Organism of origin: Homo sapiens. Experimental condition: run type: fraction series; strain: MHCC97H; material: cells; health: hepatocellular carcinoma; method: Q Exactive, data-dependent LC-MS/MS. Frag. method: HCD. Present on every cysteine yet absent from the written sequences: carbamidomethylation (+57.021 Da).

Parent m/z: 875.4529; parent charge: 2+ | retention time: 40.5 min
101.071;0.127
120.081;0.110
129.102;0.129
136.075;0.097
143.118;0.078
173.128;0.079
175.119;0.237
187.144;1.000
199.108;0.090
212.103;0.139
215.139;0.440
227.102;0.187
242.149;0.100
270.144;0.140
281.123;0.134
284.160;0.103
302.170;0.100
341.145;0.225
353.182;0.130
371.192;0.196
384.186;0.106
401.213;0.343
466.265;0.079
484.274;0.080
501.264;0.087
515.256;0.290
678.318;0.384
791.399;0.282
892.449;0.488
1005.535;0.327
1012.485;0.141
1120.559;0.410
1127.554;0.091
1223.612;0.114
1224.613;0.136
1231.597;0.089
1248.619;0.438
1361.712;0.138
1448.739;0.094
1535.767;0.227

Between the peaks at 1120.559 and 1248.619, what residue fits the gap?
The gap amounts to 128.060; the matching residue is glutamine (Q) at residue mass 128.059.

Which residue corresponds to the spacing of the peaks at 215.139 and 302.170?
The separation is 87.031, consistent with serine (S) at residue mass 87.032.

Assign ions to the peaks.
101.07 (immonium Q) | 136.08 (immonium Y) | 175.12 (y1) | 187.14 (a2) | 199.11 (internal PE-CO) | 212.10 (internal NP) | 215.14 (b2) | 227.10 (internal PE) | 242.15 (internal LQ) | 284.16 (b3-H2O) | 302.17 (b3) | 341.15 (internal NPE) | 371.19 (b4-H2O) | 384.19 (y3-NH3) | 401.21 (y3) | 484.27 (b5-H2O) | 515.26 (y4) | 678.32 (y5) | 791.40 (y6) | 892.45 (y7) | 1005.54 (y8) | 1120.56 (y9) | 1231.60 (y10-NH3) | 1248.62 (y10) | 1361.71 (y11) | 1448.74 (y12) | 1535.77 (y13)

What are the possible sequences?
* TISSLQDLTLYNPER (0.99)